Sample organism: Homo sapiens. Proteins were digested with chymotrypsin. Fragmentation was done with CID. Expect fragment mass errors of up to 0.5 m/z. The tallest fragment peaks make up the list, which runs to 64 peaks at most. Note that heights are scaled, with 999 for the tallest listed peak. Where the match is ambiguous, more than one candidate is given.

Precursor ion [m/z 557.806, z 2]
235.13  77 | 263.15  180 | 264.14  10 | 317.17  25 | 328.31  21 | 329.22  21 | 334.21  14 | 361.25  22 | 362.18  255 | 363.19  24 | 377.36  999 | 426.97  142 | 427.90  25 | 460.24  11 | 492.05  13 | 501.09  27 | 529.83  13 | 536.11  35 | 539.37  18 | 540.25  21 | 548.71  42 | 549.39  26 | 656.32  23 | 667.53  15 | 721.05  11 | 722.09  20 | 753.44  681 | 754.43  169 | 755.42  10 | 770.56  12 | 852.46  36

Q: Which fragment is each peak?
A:
y2 +RW	361.25
y3 +V	460.24
y5 +PV	656.32
y6 +P	753.44
y6(2+)	377.36
y7 +V	852.46
y7(2+)	426.97
b2 +DF	263.15
b3 +V	362.18
b7	754.43
a2	235.13
a3	334.21
b3 isotope	363.19
b7 isotope	755.42

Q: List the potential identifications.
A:
1. DFVPPVVRW - 99%

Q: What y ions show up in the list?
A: y2, y3, y5, y6 and y7.